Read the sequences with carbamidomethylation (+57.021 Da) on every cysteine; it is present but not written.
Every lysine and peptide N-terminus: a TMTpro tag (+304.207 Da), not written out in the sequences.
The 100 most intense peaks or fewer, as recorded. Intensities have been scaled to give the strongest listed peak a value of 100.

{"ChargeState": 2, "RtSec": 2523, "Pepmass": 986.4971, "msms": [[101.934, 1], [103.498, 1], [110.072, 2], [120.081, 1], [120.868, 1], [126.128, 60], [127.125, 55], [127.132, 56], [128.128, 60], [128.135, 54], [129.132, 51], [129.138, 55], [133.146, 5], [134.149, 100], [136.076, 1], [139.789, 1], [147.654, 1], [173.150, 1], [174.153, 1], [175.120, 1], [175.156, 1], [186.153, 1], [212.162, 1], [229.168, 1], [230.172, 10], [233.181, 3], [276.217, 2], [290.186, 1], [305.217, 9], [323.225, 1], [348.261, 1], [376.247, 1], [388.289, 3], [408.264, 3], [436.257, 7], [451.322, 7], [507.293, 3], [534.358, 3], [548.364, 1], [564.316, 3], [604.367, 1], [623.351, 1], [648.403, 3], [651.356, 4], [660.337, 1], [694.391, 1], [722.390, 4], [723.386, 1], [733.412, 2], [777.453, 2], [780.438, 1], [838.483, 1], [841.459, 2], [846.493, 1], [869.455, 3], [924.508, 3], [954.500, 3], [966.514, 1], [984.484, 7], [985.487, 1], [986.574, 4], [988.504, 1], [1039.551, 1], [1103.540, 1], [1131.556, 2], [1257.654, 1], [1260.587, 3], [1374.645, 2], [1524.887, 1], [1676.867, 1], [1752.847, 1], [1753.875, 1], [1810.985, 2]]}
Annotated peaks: 120.081: immonium F | 126.128: tag reporter | 127.125: tag reporter | 127.132: tag reporter | 128.128: tag reporter | 128.135: tag reporter | 129.132: tag reporter | 129.138: tag reporter | 133.146: tag reporter | 134.149: tag reporter | 305.217: cleaved tag | 408.264: a1+ | 436.257: b1+ | 451.322: y1+ | 507.293: b2+ | 534.358: y2-CH4SO+ | 564.316: b3+ | 623.351: a4+ | 648.403: y3-CH4SO+ | 651.356: b4+ | 694.391: y3-H2O+ | 722.390: b5+ | 723.386: b5+ 13C | 841.459: y4+ | 869.455: b6+ | 954.500: precursor-CH4SO++ | 984.484: b7+ | 985.487: b7+ 13C | 988.504: y5+ | 1103.540: y6+ | 1131.556: b8+ | 1257.654: y8-CH4SO+ | 1260.587: b9+ | 1374.645: b10+
Peptide call: MAGSAFDFENM[Oxidation]K (firm, 99%)
Elemental formula: C74[13C]14H136N16[15N]4O26S2 | Precursor mass error: +3.5 ppm | Matched intensity: 90% | Backbone bonds with an ion: 11 of 11 | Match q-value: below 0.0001 | From protein: Rab GDP dissociation inhibitor alpha (Gdi1, P50396) | Position in protein: 424-435 | Protein's organism: Mus musculus | Precursor neutral mass: 1970.980 Da | Order not fixed by the main ion series: none

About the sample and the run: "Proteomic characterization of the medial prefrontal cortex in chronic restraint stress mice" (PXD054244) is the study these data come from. This sample is of Mus musculus origin. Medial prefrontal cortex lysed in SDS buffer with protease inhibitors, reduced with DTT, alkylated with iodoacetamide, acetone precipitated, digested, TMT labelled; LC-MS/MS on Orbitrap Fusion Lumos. Digestion enzyme: trypsin. The instrument was Orbitrap Fusion Lumos.